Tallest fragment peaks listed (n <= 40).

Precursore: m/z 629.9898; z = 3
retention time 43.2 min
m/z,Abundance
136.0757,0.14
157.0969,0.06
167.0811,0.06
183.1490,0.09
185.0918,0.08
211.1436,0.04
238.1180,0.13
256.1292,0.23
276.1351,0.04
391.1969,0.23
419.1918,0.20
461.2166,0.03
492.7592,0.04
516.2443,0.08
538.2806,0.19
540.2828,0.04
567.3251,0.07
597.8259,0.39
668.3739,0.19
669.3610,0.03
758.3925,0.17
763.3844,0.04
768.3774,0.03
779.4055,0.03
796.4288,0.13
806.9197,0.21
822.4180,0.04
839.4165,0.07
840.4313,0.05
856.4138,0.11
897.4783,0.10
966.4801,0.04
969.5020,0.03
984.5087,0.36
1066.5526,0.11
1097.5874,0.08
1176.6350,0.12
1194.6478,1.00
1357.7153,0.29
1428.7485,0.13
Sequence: AGFPSAYPISTQTYTRK
How sure: 0.99
Runners-up: none found
Precursor mass error: -2.7 ppm
Protein: Adenylosuccinate lyase (SMACR_05360, A0A8S8ZNG2)
Residues: 209-225
Order not fixed by the main ion series: A1-F3, Y14-K17
Peaks accounted for: Y immonium at 136.0757, int PS-CO at 157.0969, int PS-H2O at 167.0811, int PI-CO at 183.1490, int PS at 185.0918, int PI at 211.1436, int PSA-H2O at 238.1180, int PSA at 256.1292, b3 at 276.1351, int PSAY at 419.1918, y8++ at 492.7592, int PSAYP at 516.2443, y14+++ at 538.2806, y4 at 567.3251, y10++ at 597.8259, y5 at 668.3739, y13++ at 758.3925, y6-NH3 at 779.4055, y6 at 796.4288, y14++ at 806.9197, y7 at 897.4783, y8 at 984.5087, y9 at 1097.5874, y10-H2O at 1176.6350, y10 at 1194.6478, y11 at 1357.7153, y12 at 1428.7485

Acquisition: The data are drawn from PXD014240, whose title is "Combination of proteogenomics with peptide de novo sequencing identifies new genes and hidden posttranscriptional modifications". Sample source (organism): Sordaria macrospora. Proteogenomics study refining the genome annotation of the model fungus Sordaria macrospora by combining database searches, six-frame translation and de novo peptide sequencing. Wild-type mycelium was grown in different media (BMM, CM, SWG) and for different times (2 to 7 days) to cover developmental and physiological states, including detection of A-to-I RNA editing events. Sample conditions: strain: R19027 (wild type); genotype: wild type; genome: PRJNA391581; material: mycelium; time: 7 days; medium: BMM liquid medium; method: trypsin digestion, pH 8. Digest: trypsin.